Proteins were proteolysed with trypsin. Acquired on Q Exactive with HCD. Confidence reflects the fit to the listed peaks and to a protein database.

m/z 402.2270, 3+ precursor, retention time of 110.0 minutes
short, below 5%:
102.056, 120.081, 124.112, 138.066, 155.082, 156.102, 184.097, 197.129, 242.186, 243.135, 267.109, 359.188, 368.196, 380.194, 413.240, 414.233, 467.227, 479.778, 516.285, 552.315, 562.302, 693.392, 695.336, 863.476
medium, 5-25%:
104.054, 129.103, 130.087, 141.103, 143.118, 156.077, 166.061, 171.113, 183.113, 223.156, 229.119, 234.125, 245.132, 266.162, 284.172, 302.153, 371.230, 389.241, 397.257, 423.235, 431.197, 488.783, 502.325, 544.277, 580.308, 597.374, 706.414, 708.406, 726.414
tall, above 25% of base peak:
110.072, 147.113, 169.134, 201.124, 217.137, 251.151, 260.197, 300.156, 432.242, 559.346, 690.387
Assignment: DLIHESILHK
Estimated confidence: confident, 99%
Lower-ranked matches: none found
Modified residues: none
Matched intensity: 37%
Bond coverage: 8 of 9
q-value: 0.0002
Specificity: one end was not made by the enzyme
Annotation: 201.124 -> a2, 110.072 -> Imm-H, 432.242 -> y7(2+), 147.113 -> y1, 129.103 -> y1-H2O, 726.414 -> y6, 488.783 -> y8(2+), 284.172 -> y2, 130.087 -> y1-NH3, 423.235 -> y7-H2O(2+), 397.257 -> y3, 266.162 -> y2-H2O, 229.119 -> b2, 597.374 -> y5, 708.406 -> y6-H2O, 380.194 -> int IHE, 479.778 -> y8-H2O(2+), 102.056 -> Imm-E, 863.476 -> y7, 467.227 -> int IHES, 695.336 -> b6